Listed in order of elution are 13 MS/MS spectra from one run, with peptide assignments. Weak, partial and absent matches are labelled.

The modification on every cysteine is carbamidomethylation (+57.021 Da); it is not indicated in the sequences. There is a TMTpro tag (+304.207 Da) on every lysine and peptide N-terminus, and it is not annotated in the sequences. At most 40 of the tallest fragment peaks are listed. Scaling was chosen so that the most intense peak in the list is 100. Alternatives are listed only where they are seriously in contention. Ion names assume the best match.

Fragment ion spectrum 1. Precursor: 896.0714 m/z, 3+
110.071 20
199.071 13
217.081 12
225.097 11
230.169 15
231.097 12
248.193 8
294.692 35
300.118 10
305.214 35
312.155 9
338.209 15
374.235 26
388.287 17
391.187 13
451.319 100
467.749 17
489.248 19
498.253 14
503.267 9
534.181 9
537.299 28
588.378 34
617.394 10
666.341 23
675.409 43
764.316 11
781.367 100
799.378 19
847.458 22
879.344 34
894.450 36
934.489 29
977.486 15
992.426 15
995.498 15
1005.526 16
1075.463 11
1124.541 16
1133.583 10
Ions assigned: 110.071 [immonium H], 199.071 [int(ES-H2O)], 217.081 [int(ES)], 225.097 [int(SH)], 231.097 [int(TE)], 294.692 [y2^2], 305.214 [tag ion], 338.209 [y3^2], 451.319 [y1], 467.749 [y6^2], 503.267 [y7^2], 537.299 [b2-H3PO4], 588.378 [y2], 666.341 [b3-H3PO4], 675.409 [y3], 764.316 [b3], 781.367 [b4-H3PO4], 847.458 [y5], 879.344 [b4], 894.450 [b5-H3PO4], 934.489 [y6], 992.426 [b5], 995.498 [b6-H3PO4], 1005.526 [y7], 1075.463 [b6-H2O], 1124.541 [b7-H3PO4], 1133.583 [y9]
What it could be:
1. S[Phospho]YEDLTESEDGAASGDSHK (prob. 99%)
Precursor error: -0.6 ppm
Cleavages seen: 10 of 18
Species: Homo sapiens

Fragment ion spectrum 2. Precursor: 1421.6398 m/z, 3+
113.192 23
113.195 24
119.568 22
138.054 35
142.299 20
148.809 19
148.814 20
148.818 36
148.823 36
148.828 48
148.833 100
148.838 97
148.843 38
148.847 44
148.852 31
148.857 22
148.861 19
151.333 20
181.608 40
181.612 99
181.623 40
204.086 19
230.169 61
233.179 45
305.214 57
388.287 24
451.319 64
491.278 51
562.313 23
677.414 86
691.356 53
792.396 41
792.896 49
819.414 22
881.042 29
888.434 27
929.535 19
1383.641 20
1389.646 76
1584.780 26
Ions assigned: 305.214 [tag ion], 451.319 [y1], 491.278 [b2], 562.313 [b3], 677.414 [y3], 691.356 [b4], 792.396 [y10^2], 792.896 [y10^2+i], 819.414 [b5], 888.434 [b6-H3PO4]
What it could be:
1. GEAEQS[Phospho]EEEADEEDKAEDAREEEYEPEK (prob. 90%)
Precursor error: -0.7 ppm
Cleavages seen: 7 of 27
Species: Homo sapiens

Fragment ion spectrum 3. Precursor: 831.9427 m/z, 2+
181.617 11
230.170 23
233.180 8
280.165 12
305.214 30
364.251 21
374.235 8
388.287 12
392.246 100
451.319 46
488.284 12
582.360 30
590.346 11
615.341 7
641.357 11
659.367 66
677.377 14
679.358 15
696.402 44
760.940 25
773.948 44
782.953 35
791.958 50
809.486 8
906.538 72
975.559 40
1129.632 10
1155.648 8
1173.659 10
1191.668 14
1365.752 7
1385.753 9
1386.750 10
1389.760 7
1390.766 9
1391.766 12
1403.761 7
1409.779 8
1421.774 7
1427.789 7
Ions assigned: 305.214 [tag ion], 364.251 [a1], 392.246 [b1], 451.319 [y1], 488.284 [y6-H3PO4^2], 582.360 [y2], 590.346 [b3], 659.367 [b4-H3PO4], 696.402 [y3], 782.953 [p-H3PO4^2], 809.486 [y4], 906.538 [y5], 975.559 [y6-H3PO4], 1173.659 [y8-H3PO4]
What it could be:
1. SPTS[Phospho]PLNMK (prob. 99%)
Precursor error: -0.0 ppm
Cleavages seen: 7 of 8
Species: Homo sapiens

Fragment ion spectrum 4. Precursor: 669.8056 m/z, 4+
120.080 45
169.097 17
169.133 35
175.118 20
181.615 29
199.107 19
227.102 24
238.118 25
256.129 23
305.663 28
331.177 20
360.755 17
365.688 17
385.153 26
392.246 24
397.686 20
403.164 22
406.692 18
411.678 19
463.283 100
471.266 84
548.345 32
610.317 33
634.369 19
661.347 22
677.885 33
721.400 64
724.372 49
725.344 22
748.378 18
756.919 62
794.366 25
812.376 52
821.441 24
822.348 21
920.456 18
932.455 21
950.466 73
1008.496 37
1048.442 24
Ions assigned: 120.080 [immonium F], 169.097 [int(PA)], 175.118 [y1], 199.107 [int(PE-CO)], 227.102 [int(PE)], 238.118 [int(PAS-H2O)], 256.129 [int(PAS)], 392.246 [b1], 403.164 [y8-NH3^2], 411.678 [y8^2], 463.283 [b2], 471.266 [y5], 610.317 [b3], 661.347 [b4-CH4SO], 724.372 [y8-H3PO4], 725.344 [b4], 748.378 [b5-CH4SO], 794.366 [b5-H2O], 812.376 [b5], 822.348 [y8], 950.466 [y10-H3PO4], 1008.496 [b7], 1048.442 [y10]
What it could be:
1. SAM[Oxidation]DSPVPASM[Oxidation]FAPEPSS[Phospho]PGAAR (prob. 75%)
2. SAM[Oxidation]DSPVPASM[Oxidation]FAPEPS[Phospho]SPGAAR (prob. 15%)
Species: Homo sapiens

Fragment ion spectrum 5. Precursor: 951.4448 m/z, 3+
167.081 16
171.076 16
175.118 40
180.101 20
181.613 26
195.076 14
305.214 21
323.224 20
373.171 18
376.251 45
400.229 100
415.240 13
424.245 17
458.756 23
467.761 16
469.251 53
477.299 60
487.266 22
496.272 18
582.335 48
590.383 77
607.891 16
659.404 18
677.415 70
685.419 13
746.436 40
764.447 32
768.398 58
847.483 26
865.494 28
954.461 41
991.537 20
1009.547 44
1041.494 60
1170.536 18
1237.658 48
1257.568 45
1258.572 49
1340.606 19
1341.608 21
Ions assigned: 175.118 [y1], 305.214 [tag ion], 373.171 [int(SGLD)], 376.251 [b1], 400.229 [y3], 469.251 [y4-H3PO4], 477.299 [b2], 582.335 [y5-H3PO4], 590.383 [b3], 659.404 [b4-H2O], 677.415 [b4], 746.436 [b5-H2O], 764.447 [b5], 768.398 [y7-H3PO4], 847.483 [b6-H2O], 865.494 [b6], 954.461 [y9-H3PO4], 991.537 [b8-H2O], 1009.547 [b8], 1041.494 [y10-H3PO4], 1170.536 [y11-H3PO4], 1237.658 [b10], 1257.568 [y12-H3PO4], 1258.572 [y12-H3PO4+i]
What it could be:
1. ATLSSTSGLDLM[Oxidation]SESGEGEIS[Phospho]PQR (prob. 99%)
Precursor error: +0.2 ppm
Cleavages seen: 10 of 23
Species: Homo sapiens

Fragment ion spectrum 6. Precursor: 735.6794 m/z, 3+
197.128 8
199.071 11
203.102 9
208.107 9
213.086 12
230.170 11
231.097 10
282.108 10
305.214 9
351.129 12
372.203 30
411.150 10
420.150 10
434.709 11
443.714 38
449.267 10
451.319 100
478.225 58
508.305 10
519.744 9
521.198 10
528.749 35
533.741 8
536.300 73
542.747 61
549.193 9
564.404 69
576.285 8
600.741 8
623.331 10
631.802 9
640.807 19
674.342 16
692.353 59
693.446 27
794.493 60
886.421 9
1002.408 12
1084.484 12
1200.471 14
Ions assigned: 203.102 [int(TE-CO)], 213.086 [int(PD)], 231.097 [int(TE)], 305.214 [tag ion], 449.267 [b2], 451.319 [y1], 508.305 [a3], 536.300 [b3], 564.404 [y2], 623.331 [b4], 692.353 [b5-H3PO4], 693.446 [y3], 794.493 [y4], 1002.408 [b7], 1200.471 [b9-H3PO4]
What it could be:
1. SGSSS[Phospho]PDS[Phospho]EITELK (prob. 98%)
Precursor error: +0.7 ppm
Cleavages seen: 8 of 13
Species: Homo sapiens

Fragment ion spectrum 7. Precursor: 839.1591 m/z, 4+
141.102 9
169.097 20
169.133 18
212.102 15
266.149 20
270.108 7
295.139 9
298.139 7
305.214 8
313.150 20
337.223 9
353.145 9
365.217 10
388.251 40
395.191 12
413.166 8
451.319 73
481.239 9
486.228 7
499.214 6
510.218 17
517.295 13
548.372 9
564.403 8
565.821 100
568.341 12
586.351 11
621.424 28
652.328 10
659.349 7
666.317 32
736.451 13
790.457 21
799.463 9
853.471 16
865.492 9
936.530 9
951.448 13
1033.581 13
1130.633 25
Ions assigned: 141.102 [int(PA-CO)], 169.097 [int(PA)], 212.102 [int(PN)], 266.149 [int(PAP)], 270.108 [int(PGD)], 295.139 [int(PNT-H2O)], 298.139 [int(PAE)], 305.214 [tag ion], 313.150 [int(PNT)], 365.217 [int(PAPV)], 395.191 [int(PPAE)], 413.166 [int(PAED)], 451.319 [y1], 481.239 [int(PNTPA)], 486.228 [b1], 499.214 [int(PGDTQ)], 510.218 [int(PPAED)], 517.295 [y7^2], 564.403 [y2], 565.821 [y8^2], 586.351 [b3-H3PO4], 621.424 [y3], 666.317 [b3-H2O], 736.451 [y4], 865.492 [y5], 936.530 [y6], 951.448 [b6-H3PO4], 1033.581 [y7], 1130.633 [y8]
What it could be:
1. T[Phospho]PTPST[Phospho]PGDTQPNTPAPVPPAEDGIK (prob. 40%)
2. T[Phospho]PTPS[Phospho]TPGDTQPNTPAPVPPAEDGIK (prob. 25%)
3. T[Phospho]PT[Phospho]PSTPGDTQPNTPAPVPPAEDGIK (prob. 15%)
4. T[Phospho]PTPSTPGDTQPNT[Phospho]PAPVPPAEDGIK (prob. 5%)
Species: Homo sapiens

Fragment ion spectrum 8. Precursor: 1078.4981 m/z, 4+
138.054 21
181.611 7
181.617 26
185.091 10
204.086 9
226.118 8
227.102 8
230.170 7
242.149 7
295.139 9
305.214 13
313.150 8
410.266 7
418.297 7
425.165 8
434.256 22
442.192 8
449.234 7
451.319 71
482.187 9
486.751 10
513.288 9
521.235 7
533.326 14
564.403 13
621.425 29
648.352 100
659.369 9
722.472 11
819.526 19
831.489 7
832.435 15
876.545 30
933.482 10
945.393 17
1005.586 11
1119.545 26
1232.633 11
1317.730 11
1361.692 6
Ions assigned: 185.091 [int(PS)], 227.102 [int(PE)], 242.149 [int(LQ)], 295.139 [int(PSQ-H2O)], 305.214 [tag ion], 313.150 [int(PSQ)], 410.266 [y5^2], 434.256 [b1], 442.192 [int(PSQE)], 451.319 [y1], 533.326 [b2], 564.403 [y2], 621.425 [y3], 648.352 [b3], 659.369 [y10^2], 722.472 [y4], 819.526 [y5], 832.435 [b5], 876.545 [y6], 933.482 [b6], 1005.586 [y7], 1119.545 [b8], 1232.633 [b9], 1317.730 [y10]
What it could be:
1. EVDPSTGELQS[Phospho]LQM[Oxidation]PES[Phospho]EGPSSLDPSQEGPTGLK (prob. 20%)
2. EVDPSTGELQS[Phospho]LQM[Oxidation]PESEGPS[Phospho]SLDPSQEGPTGLK (prob. 20%)
3. EVDPSTGELQS[Phospho]LQM[Oxidation]PESEGPSS[Phospho]LDPSQEGPTGLK (prob. 20%)
4. EVDPSTGELQSLQM[Oxidation]PESEGPS[Phospho]S[Phospho]LDPSQEGPTGLK (prob. 10%)

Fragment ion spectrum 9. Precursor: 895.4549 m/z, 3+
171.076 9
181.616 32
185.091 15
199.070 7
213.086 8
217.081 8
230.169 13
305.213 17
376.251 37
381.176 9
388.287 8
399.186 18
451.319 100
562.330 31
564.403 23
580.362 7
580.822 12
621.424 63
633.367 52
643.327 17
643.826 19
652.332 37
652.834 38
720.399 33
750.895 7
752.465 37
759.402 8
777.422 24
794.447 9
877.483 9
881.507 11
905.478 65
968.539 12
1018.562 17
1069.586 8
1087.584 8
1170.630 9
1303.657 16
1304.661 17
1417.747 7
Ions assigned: 199.070 [int(TD-H2O)], 217.081 [int(TD)], 305.213 [tag ion], 376.251 [b1], 451.319 [y1], 562.330 [b2], 564.403 [y2], 621.424 [y3], 633.367 [b3], 720.399 [b4], 752.465 [y4], 777.422 [b5], 877.483 [a6], 881.507 [y5], 905.478 [b6], 968.539 [y6], 1018.562 [b7], 1069.586 [y7], 1087.584 [b8-H3PO4], 1170.630 [y8], 1303.657 [b10-H3PO4], 1304.661 [b10-H3PO4+i]
What it could be:
1. AWASGQLS[Phospho]TDITTSEMGLK (prob. 75%)
2. AWASGQLST[Phospho]DITTSEMGLK (prob. 25%)
Species: Homo sapiens

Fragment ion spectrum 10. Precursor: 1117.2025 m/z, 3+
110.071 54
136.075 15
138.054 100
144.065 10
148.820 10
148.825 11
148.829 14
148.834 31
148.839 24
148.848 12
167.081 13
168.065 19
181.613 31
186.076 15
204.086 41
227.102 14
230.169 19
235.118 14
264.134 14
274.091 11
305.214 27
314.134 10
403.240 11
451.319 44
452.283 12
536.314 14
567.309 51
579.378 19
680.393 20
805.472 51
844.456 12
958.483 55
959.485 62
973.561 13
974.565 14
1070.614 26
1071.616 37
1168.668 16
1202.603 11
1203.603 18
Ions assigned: 110.071 [immonium H], 136.075 [immonium Y], 305.214 [tag ion], 314.134 [int(PTD)], 403.240 [y4^2], 451.319 [y1], 452.283 [b1], 567.309 [b2], 579.378 [y2], 680.393 [b3], 805.472 [y4], 958.483 [b5], 959.485 [b5+i], 973.561 [y6], 974.565 [y6+i], 1070.614 [y7], 1202.603 [b7]
What it could be:
1. FDIYDPFHPTDEAYS[Phospho]PPPAPEQK (prob. 65%)
2. FDIYDPFHPTDEAY[Phospho]SPPPAPEQK (prob. 15%)
3. FDIYDPFHPT[Phospho]DEAYSPPPAPEQK (prob. 10%)
Species: Homo sapiens

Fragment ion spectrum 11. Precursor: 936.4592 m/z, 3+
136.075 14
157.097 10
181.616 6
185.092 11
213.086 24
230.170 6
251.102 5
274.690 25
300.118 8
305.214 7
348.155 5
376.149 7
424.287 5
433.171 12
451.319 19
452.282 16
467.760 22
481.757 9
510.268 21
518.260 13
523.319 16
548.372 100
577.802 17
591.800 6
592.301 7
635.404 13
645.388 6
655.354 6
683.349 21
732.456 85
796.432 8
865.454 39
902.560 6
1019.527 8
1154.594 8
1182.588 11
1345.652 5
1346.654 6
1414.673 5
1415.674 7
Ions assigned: 136.075 [immonium Y], 157.097 [int(SP-CO)], 185.092 [int(SP)], 213.086 [int(PD)], 251.102 [int(YS)], 274.690 [y2^2], 300.118 [int(SPD)], 305.214 [tag ion], 348.155 [int(YSP)], 376.149 [int(PDY)], 424.287 [a1], 433.171 [int(PDYG)], 451.319 [y1], 452.282 [b1], 523.319 [b2], 548.372 [y2], 635.404 [y3], 655.354 [a3], 683.349 [b3], 732.456 [y4], 796.432 [b4], 865.454 [b5-H3PO4], 902.560 [y6], 1019.527 [b7-H3PO4], 1182.588 [b8-H3PO4], 1345.652 [b9-H3PO4], 1346.654 [b9-H3PO4+i]
What it could be:
1. FACLS[Phospho]PGYYSPDYGLPSPK (prob. 99%)
Precursor error: -0.6 ppm
Cleavages seen: 9 of 18
Species: Homo sapiens

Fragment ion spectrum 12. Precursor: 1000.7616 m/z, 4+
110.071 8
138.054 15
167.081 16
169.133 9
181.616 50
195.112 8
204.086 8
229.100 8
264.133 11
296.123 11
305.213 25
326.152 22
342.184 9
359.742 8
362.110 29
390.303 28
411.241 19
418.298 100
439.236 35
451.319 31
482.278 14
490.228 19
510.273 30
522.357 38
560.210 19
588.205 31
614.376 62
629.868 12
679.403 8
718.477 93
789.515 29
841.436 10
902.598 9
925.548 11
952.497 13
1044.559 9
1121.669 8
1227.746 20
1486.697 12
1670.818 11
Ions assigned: 110.071 [immonium H], 195.112 [int(PP)], 229.100 [int(PM)], 305.213 [tag ion], 326.152 [int(PPM)], 342.184 [int(PML)], 359.742 [y4^2], 362.110 [int(PPS[Phospho])], 390.303 [a1], 418.298 [b1], 439.236 [int(PPML)], 451.319 [y1], 510.273 [int(PPMLA)], 522.357 [y2], 588.205 [int(PPS[Phospho]PE)], 614.376 [y9^2], 629.868 [b9-H3PO4^2], 679.403 [b10-H3PO4^2], 718.477 [y4], 789.515 [y5], 902.598 [y6], 925.548 [b6-H3PO4], 952.497 [b15-H3PO4^2], 1044.559 [b17-H3PO4^2], 1121.669 [b8-H3PO4], 1227.746 [y9]
What it could be:
1. IPPMLS[Phospho]PVHVQDSTDLAPPS[Phospho]PEPPMLAPVAK (prob. 90%)
Precursor error: -0.4 ppm
Cleavages seen: 7 of 30
Species: Homo sapiens

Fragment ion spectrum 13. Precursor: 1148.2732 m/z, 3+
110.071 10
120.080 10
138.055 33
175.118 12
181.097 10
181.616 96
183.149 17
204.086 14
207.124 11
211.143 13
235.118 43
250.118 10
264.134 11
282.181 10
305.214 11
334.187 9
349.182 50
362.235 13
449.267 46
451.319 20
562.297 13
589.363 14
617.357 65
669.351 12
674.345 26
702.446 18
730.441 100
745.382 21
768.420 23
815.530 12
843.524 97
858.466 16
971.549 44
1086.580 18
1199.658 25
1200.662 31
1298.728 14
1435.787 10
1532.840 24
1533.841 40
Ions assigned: 110.071 [immonium H], 120.080 [immonium F], 175.118 [y1], 183.149 [int(LP-CO)], 207.124 [int(PH-CO)], 211.143 [int(LP)], 235.118 [int(PH)], 282.181 [int(PAL)], 305.214 [tag ion], 334.187 [int(PHV)], 349.182 [y3], 362.235 [b1], 449.267 [b2], 562.297 [int(PHVLD)], 589.363 [a4], 617.357 [b4], 674.345 [y6], 702.446 [a5], 730.441 [b5], 745.382 [y7], 815.530 [a6], 843.524 [b6], 858.466 [y8], 971.549 [y9], 1086.580 [y10], 1199.658 [y11], 1200.662 [y11+i], 1298.728 [y12], 1435.787 [y13], 1532.840 [y14], 1533.841 [y14+i]
What it could be:
1. GSPALLPST[Phospho]PTM[Oxidation]PLFPHVLDLLAPLDSSR (prob. 60%)
2. GSPALLPS[Phospho]TPTM[Oxidation]PLFPHVLDLLAPLDSSR (prob. 30%)
3. GSPALLPSTPT[Phospho]M[Oxidation]PLFPHVLDLLAPLDSSR (prob. 5%)
Species: Homo sapiens

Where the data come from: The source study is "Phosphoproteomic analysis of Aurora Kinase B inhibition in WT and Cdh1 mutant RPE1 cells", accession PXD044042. Sample from Homo sapiens. The study asks how inhibition of Aurora kinase B with barasertib changes protein phosphorylation in wild-type and Cdh1 mutant RPE1 cells. Conditions were multiplexed with TMT16 labelling, and phosphopeptides were enriched and analysed; both runs hold the pooled labelled mix. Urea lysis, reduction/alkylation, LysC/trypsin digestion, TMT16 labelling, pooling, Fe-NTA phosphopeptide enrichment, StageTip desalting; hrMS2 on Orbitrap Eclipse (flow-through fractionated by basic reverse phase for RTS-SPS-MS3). Sample details: strain: RPE1; material: cells; tmt mix: wild type and Cdh1 mutant, barasertib and untreated. Protease used: trypsin. How were the spectra acquired? On Orbitrap Eclipse, using HCD.